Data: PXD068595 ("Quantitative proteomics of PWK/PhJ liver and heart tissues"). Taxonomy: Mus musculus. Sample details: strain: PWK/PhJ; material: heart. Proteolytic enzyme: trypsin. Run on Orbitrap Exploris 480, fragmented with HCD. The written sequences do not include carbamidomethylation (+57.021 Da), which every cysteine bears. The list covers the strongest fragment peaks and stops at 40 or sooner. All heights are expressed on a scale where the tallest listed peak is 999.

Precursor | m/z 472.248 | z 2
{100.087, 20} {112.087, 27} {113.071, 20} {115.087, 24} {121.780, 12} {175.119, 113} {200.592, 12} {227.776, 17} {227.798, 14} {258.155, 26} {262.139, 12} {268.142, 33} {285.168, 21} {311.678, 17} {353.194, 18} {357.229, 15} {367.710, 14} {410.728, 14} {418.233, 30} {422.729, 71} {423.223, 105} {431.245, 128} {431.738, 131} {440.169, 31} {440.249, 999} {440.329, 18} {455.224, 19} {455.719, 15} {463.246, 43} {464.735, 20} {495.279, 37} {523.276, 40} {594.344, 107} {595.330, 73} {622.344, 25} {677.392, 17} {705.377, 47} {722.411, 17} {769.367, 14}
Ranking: {"QRTHVM[+15.9949]R": "highly likely"}
Modified residues: oxidation on M6 | Chemical formula: C37H66N16O11S | Cleavages seen: 4 of 6 | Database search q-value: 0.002 | Protein: NADH dehydrogenase [ubiquinone] 1 alpha subcomplex subunit 6 (Ndufa6, Q9CQZ5) | Protein positions: 102-108 | Organism: Mus musculus | Precursor neutral mass: 942.481 Da | Residues whose order the peaks leave open: Q1-R2, T3-H4
Ions assigned: Imm-R-NH3 112.087, y1 175.119, y2-CH4SO 258.155, b4²⁺ 262.139, b2-NH3 268.142, b2 285.168, b5²⁺ 311.678, y3-CH4SO 357.229, parent-CH4SO²⁺ 440.249, parent-H2O²⁺ 463.246, a4 495.279, b4 523.276, a5 594.344, y5-CH4SO 595.330, b5 622.344, b6-CH4SO 705.377, b6 769.367